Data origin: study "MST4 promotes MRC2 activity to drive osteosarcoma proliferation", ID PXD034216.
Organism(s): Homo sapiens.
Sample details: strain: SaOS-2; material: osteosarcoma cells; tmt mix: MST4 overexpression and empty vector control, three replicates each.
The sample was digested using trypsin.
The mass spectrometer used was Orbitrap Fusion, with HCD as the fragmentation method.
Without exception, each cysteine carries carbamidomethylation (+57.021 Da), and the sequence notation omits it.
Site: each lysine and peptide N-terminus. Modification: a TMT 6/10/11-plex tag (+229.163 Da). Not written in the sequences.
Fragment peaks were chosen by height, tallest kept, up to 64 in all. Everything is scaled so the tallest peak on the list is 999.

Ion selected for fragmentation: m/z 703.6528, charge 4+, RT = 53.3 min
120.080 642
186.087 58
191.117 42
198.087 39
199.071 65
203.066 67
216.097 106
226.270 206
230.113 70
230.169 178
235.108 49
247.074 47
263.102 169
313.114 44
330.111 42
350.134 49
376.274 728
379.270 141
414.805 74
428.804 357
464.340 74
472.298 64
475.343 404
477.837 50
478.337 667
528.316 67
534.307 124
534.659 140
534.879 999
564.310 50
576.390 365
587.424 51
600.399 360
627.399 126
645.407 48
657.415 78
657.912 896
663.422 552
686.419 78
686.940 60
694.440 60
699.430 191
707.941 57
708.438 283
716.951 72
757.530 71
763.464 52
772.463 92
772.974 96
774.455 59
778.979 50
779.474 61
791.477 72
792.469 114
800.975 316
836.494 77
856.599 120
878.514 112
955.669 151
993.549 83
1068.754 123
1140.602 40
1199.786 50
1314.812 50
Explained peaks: y1 = 376.274 | y2 = 475.343 | y3 = 576.390 | y4 = 663.422 | y5 = 791.477 | y6 = 878.514 | y8 = 1140.602 | b1 = 587.424 | b3 = 757.530 | b3²⁺ = 379.270 | b4 = 856.599 | b4²⁺ = 428.804 | b5 = 955.669 | b5²⁺ = 478.337 | b6 = 1068.754 | b6²⁺ = 534.879 | b7 = 1199.786 | b7²⁺ = 600.399 | b8 = 1314.812 | b8²⁺ = 657.912 | b9²⁺ = 708.438 | b10²⁺ = 772.463 | b11²⁺ = 800.975 | b12²⁺ = 836.494 | y4-H2O = 645.407 | y5-NH3 = 774.455 | b9-H2O²⁺ = 699.430 | b10-H2O²⁺ = 763.464 | b11-NH3²⁺ = 792.469 | int QG = 186.087 | int SQ-H2O = 198.087 | int DS = 203.066 | int SQ = 216.097 | int TQ = 230.113 | int FD-CO = 235.108 | int MD = 247.074 | int FD = 263.102 | int FDS = 350.134 | F immonium = 120.080 | whole tag = 230.169
Interpretation: KVAVVLMDTQGAFDSQSTVK
Chance of being right: 0.99
Theoretical neutral mass: 2810.5821 Da
Error: +0.0 ppm
Explained intensity: 83%
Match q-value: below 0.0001
Protein: Atlastin-3 (ATL3, Q6DD88)
Organism: Homo sapiens
Precursor neutral mass: 2810.582 Da
Order taken from the database: V2-A3, F13-D14